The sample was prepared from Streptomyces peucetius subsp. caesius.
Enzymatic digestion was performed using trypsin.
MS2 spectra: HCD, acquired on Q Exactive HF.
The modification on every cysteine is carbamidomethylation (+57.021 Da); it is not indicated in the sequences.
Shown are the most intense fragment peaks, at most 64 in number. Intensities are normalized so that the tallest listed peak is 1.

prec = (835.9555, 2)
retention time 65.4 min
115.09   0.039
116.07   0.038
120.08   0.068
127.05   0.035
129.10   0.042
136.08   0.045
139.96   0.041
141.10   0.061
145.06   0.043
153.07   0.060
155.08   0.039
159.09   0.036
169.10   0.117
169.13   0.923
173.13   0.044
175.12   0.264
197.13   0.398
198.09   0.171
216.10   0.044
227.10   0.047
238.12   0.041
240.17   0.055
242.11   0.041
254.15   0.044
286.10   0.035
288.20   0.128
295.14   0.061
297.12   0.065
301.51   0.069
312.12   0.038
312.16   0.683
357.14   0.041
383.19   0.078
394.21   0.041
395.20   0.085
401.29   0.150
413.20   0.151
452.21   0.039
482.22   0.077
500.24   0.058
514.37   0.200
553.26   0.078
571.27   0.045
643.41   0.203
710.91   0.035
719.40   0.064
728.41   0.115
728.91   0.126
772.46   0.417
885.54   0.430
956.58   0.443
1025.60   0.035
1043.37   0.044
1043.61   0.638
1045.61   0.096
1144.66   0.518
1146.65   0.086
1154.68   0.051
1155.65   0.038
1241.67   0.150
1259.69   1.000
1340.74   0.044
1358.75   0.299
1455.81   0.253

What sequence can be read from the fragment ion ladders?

From precursor m/z 835.9555 and charge 2+, the neutral mass comes to 1669.896 Da.

For the y series, read from the C-terminus and start from water plus a proton (19.018):
y1 175.12: +156.10 = R
y2 288.20: +113.08 = L/I
y3 401.29: +113.09 = L/I
y4 514.37: +113.08 = L/I
y5 643.41: +129.04 = E
y6 772.46: +129.05 = E
y7 885.54: +113.08 = L/I
y8 956.58: +71.04 = A
y9 1043.61: +87.03 = S
y10 1144.66: +101.05 = T
y11 1259.69: +115.03 = D
y12 1358.75: +99.06 = V
y13 1455.81: +97.06 = P
From: last y ion; to: whole peptide (MH+); difference: 215.09 = a mass that would fit N + T, or Q + S

b series, N-terminal residue first, counted from a proton (1.007):
b2 145.06: +144.05 = a mass that would fit G + S
b3 216.10: +71.04 = A

These singly charged ions give only part of the sequence: [144.05]APVDTSALEELLLR. Each L may be isoleucine.

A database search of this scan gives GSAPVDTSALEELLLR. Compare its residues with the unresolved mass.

- GS: calculated 144.053, observed 144.05
Calculated mass 1669.889 Da; observed 1669.896 Da.

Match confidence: 0.99
Assigned peaks: y1 (175.12); y2 (288.20); y3 (401.29); y4 (514.37); y5 (643.41); y6 (772.46); y7 (885.54); y8 (956.58); y9 (1043.61); y10 (1144.66); y11 (1259.69); y12 (1358.75); y13 (1455.81); y13++ (728.41); b2 (145.06); b3 (216.10); y9-H2O (1025.60); y11-H2O (1241.67); y12-H2O (1340.74); y13-H2O++ (719.40); b2-H2O (127.05); b3-H2O (198.09); b4-H2O (295.14); b5-H2O (394.21); internal-AP-CO (141.10); internal-AP (169.10); internal-PV-CO (169.13); internal-PV (197.13); internal-PVD (312.16); internal-APVD (383.19); internal-PVDT (413.20); internal-PVDTS (500.24); internal-PVDTSA (571.27)